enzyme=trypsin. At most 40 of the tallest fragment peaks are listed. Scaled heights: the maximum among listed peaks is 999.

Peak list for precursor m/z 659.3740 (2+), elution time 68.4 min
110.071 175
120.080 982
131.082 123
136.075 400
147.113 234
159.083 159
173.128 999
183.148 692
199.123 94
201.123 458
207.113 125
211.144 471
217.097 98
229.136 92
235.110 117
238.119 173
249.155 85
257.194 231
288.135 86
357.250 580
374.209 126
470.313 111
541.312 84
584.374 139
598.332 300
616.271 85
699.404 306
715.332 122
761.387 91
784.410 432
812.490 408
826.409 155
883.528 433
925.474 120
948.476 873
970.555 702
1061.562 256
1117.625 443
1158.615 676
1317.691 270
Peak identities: y1 +K 147.113, y3 +PI 357.250, y5 +NL 584.374, y6 +D 699.404, y7 +L 812.490, y8 +A 883.528, y9 +S 970.555, y10 +F 1117.625, b2 +SL 201.123, a2 173.128, LP-CO internal 183.148, LP internal 211.144, imm F 120.080
Ranking:
  SLFSALDNLPIK [0.99]
PTMs: none; Formula: C61H100N14O18; Calculated monoisotopic mass: 1316.7340 Da; Precursor mass error: -0.4 ppm; Cleavages seen: 8 of 11; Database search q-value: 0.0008; Stretches of unproven order: S1-L2, N8-L9, P10-I11